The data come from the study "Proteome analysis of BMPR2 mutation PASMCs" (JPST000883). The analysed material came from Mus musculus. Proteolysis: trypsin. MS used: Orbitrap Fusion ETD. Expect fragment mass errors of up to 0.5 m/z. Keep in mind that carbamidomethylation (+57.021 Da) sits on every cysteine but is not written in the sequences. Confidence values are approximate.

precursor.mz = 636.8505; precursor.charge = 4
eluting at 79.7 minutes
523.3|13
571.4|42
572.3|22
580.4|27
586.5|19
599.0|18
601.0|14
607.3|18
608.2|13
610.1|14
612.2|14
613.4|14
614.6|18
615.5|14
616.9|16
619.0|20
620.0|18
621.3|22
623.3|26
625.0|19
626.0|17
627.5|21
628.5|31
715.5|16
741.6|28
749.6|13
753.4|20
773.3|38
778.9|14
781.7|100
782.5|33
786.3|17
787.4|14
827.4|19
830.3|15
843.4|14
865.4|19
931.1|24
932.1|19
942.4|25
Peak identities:
m/z 571.4: y5
m/z 601.0: b12²⁺
m/z 715.5: b7
m/z 741.6: y7
m/z 786.3: b8
m/z 931.1: b19²⁺
Likeliest peptide: TGVKDLTAVSNNAGVDNFGLGLLLR
Match confidence: 0.90
Modifications: none
Measured neutral mass: 2543.373 Da
Order not shown by the fragments: T1-T7, V9-N12, A13-F18, G21-R25